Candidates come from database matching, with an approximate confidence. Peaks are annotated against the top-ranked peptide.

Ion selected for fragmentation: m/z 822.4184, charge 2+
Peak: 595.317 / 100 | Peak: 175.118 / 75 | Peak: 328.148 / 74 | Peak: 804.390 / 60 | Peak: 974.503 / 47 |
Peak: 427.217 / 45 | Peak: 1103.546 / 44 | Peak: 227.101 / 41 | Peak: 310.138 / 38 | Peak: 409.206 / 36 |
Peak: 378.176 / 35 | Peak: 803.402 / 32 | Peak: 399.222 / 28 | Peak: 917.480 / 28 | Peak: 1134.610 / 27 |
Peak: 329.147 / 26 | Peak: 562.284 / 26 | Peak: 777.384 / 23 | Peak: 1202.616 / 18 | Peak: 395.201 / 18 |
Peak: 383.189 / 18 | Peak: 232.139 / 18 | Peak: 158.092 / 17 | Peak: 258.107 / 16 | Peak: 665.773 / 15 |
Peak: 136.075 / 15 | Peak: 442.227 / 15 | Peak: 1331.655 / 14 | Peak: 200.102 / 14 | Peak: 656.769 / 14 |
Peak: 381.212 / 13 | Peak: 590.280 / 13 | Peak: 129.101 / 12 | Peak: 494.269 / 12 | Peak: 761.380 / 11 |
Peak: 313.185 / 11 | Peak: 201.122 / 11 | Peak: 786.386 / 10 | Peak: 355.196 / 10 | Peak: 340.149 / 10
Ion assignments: y1-NH3 (158.092), y1 (175.118), b3 (313.185), internal VEGP (383.189), b4 (442.227), y7-NH3 (803.402), y8 (917.480), y9 (974.503), y10 (1103.546), y11 (1202.616), y12 (1331.655)
Candidate: IAQEVEGPTIC(+57.02)SLAR
Conf.: fairly high, 90%
Chemical formula: C69H118N20O24S
Mass error: -7.7 ppm
Residues whose order the peaks leave open: I1-Q3, P8-A14

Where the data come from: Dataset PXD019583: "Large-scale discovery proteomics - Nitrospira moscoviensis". The sample originates from Nitrospira moscoviensis. Experimental condition: run type: fraction series; strain: M-1; genome: NZ_CP011801.1; material: cells; medium: NOB mineral salts medium with nitrite; setting: membrane bioreactor, steady state; extract: soluble protein fraction, high pH reversed-phase fractionated; fraction: high pH fraction 4. enzyme=trypsin. Note that the instrument was Q Exactive.